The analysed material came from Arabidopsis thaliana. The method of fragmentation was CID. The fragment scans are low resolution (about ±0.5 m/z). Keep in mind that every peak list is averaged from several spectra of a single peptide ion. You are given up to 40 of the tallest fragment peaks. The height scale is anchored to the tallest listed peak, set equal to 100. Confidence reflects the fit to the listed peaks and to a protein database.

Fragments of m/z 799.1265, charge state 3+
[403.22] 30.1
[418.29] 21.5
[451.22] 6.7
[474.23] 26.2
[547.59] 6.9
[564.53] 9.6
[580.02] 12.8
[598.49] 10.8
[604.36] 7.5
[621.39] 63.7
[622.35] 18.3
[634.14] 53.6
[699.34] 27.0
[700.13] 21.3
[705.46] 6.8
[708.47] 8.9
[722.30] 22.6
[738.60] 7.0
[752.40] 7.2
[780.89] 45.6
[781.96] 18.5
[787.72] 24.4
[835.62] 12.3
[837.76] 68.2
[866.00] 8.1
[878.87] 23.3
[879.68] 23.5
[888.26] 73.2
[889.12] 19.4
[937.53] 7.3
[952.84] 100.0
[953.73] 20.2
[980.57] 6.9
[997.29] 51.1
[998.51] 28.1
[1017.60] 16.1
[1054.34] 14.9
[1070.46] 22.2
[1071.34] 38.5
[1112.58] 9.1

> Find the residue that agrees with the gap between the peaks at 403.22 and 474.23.
Spacing 71.01 -> alanine (A), residue mass 71.04.

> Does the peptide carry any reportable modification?
Yes: an iTRAQ 8-plex tag on the N-terminus.

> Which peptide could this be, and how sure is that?
[iTRAQ8plex]-LPLNLGSITALYLTFANNR
Reliability: confident

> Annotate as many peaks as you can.
m/z 403.22: y3
m/z 418.29: b1
m/z 474.23: y4
m/z 598.49: b9-18^2
m/z 604.36: y5-17
m/z 621.39: y5
m/z 622.35: y5 M+1
m/z 634.14: b10-18^2
m/z 699.34: y12^2 or b11^2
m/z 705.46: y6-17
m/z 722.30: y6
m/z 780.89: b12^2
m/z 837.76: b13^2
m/z 888.26: b14^2
m/z 952.84: b15-18^2
m/z 997.29: b16^2
m/z 998.51: y8
m/z 1054.34: b17^2
m/z 1112.58: b8